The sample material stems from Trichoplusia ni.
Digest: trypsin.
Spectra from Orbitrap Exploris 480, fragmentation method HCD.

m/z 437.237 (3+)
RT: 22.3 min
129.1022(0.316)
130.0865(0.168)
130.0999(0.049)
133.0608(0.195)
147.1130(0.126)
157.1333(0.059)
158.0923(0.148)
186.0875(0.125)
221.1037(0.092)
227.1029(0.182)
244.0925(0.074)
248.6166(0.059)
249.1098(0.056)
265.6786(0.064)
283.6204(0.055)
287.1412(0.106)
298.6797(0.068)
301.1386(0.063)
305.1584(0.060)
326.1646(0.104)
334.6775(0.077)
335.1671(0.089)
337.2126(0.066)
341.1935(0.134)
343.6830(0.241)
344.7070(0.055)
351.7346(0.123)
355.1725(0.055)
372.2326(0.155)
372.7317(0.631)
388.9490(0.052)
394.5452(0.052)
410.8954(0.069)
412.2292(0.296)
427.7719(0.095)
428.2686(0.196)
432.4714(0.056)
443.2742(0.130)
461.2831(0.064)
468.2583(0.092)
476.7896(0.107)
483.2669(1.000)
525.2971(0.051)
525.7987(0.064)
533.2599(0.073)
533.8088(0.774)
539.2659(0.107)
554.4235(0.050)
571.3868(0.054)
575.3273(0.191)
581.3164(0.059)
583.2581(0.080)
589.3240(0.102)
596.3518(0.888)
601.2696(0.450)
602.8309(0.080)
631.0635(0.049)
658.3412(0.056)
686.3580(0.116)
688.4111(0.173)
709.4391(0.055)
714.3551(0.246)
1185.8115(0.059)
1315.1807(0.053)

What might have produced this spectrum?
DQNRSILAAH(+57.02)K 0.90

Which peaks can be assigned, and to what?
129.1022 [y1-H2O], 130.0865 [y1-NH3], 147.1130 [y1], 244.0925 [b2], 248.6166 [b4-H2O^2], 249.1098 [b4-NH3^2], 298.6797 [y5^2], 301.1386 [b5^2], 341.1935 [y2], 412.2292 [y3], 476.7896 [y8^2], 483.2669 [y4], 525.2971 [y9-NH3^2], 525.7987 [y9-NH3^2+i], 533.8088 [y9^2], 583.2581 [b5-H2O], 589.3240 [y10-NH3^2], 596.3518 [y5], 601.2696 [b5], 686.3580 [a6], 709.4391 [y6], 714.3551 [b6]

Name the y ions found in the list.
y1, y2, y3, y4, y5, y6, y8 and y9.

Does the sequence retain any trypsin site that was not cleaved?
The count is 1, after R4.

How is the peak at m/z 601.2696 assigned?
The peak at m/z 601.2696 is assigned to b5, which represents the first 5 residues (DQNRS), charge 1+.